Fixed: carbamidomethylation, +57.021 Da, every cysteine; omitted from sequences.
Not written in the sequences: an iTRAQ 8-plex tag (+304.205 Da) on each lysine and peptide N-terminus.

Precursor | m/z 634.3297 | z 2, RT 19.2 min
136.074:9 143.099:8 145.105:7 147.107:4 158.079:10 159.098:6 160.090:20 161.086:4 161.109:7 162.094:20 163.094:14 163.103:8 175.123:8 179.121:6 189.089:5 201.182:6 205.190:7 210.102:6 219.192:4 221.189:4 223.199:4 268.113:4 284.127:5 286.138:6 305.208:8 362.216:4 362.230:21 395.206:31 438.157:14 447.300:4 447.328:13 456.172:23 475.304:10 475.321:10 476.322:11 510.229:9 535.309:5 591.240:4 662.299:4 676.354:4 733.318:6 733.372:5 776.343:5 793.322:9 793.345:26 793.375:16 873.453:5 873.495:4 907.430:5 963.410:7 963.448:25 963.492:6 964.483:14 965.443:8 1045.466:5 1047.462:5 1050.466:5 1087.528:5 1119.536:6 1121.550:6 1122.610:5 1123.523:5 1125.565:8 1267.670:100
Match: GIPGEDGYR
ID confidence: confident, 98%
Alternatives: none
PTMs: only the fixed ones; Elemental formula: C48[13C]7H86N15[15N]O18; Calculated mass: 1266.6511 Da; Explained intensity: 19%; Backbone bonds with an ion: 4 of 8; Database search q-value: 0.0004; From protein: Collagen type VI alpha 3 chain (COL6A3, A0ABI7X184); Residues: 1847-1855
Ion assignments: 136.074 [imm(Y)] | 362.230 [b1] | 395.206 [y3] | 447.328 [a2] | 475.321 [b2] | 510.229 [y4] | 793.345 [y7] | 873.453 [b6]

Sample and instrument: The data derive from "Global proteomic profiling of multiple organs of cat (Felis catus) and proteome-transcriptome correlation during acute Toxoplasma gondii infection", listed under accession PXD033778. Sample source (organism): Felis catus. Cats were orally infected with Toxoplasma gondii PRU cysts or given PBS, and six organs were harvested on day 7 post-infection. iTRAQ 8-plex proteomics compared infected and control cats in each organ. The sample: time: 7 days post-infection. Digestion protease: trypsin. The mass spectrometer used for acquisition was TripleTOF 5600.